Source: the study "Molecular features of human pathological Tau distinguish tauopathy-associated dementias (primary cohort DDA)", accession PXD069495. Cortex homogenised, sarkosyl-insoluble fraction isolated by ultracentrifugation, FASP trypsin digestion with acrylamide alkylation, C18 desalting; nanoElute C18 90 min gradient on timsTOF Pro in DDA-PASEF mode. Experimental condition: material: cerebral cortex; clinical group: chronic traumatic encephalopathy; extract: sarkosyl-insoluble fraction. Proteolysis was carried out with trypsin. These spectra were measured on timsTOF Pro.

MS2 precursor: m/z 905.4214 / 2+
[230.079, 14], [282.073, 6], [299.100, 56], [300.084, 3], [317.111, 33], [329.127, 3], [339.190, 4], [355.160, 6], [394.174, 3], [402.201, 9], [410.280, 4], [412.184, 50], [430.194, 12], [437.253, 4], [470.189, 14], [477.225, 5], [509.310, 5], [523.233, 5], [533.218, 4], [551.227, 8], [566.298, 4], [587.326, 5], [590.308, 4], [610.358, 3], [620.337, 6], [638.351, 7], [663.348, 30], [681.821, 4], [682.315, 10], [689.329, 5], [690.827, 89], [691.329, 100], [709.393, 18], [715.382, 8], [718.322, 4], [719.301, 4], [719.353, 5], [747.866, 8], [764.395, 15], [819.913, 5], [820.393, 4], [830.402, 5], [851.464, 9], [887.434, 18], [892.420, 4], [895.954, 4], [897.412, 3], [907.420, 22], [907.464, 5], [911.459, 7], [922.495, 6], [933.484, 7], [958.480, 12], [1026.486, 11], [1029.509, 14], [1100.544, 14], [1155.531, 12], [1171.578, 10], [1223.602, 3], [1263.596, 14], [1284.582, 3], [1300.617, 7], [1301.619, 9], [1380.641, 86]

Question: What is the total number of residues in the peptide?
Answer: 15 residues long.

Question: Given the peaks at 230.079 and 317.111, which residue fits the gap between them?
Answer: Gap of 87.032 observed, consistent with residue mass 87.032 for serine (S).

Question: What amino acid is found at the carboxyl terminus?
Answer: Arginine, i.e. R.

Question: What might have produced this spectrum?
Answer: NDSIPQEDFTPEVYR, probability 99%

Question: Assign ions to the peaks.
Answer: 230.079: b2 | 299.100: b3-H2O | 300.084: b3-NH3 | 317.111: b3 | 355.160: PQE internal | 402.201: a4 | 412.184: b4-H2O | 430.194: b4 | 437.253: y3 | 470.189: PQED internal | 566.298: y4 | 663.348: y5 | 681.821: y11-H2O^2 | 682.315: y11-NH3^2 | 690.827: y11^2 | 691.329: y11^2 M+1 | 764.395: y6 | 911.459: y7 | 1026.486: y8 | 1155.531: y9 | 1380.641: y11

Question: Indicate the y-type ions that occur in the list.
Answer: y3, y4, y5, y6, y7, y8, y9 and y11.

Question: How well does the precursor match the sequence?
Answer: The error is +3.6 ppm, given a calculated m/z of 905.4181.